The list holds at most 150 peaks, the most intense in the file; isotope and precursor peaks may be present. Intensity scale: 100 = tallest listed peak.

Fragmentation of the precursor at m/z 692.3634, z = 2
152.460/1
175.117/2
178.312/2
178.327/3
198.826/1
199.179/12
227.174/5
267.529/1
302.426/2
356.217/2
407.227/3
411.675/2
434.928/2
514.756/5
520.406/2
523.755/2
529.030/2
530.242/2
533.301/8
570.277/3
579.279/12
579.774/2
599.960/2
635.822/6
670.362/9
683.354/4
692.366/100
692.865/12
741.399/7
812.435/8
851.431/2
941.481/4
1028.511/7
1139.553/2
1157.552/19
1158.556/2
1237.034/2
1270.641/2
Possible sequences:
  IIESEAAHGTVTR (confidence 99%)
Formula: C58H98N18O21
Monoisotopic mass: 1382.7154 Da
Bond coverage: 9 of 12
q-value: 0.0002
Marked peaks: 175.117 y1, 199.179 a2, 227.174 b2, 356.217 b3, 514.756 y10(2+), 533.301 y5, 570.277 y11-18(2+), 579.279 y11(2+), 635.822 y12(2+), 670.362 y6, 683.354 p-18(2+), 692.366 p(2+), 692.865 p(2+) isotope, 741.399 y7, 812.435 y8, 851.431 b8, 941.481 y9, 1028.511 y10, 1139.553 y11-18, 1157.552 y11, 1158.556 y11 isotope, 1270.641 y12

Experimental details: Organisms in this study: Yarrowia lipolytica and Rhodotorula toruloides. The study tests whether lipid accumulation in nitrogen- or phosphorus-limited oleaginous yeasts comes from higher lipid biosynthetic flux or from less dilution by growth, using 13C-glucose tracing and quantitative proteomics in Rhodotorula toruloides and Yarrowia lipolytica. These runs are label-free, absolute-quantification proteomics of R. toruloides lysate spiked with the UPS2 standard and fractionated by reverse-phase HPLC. Recorded for this sample: strain: IFO0880; material: cells; method: label-free data-dependent acquisition, Orbitrap Fusion Lumos. Protease used: trypsin. MS2 fragmentation method: HCD.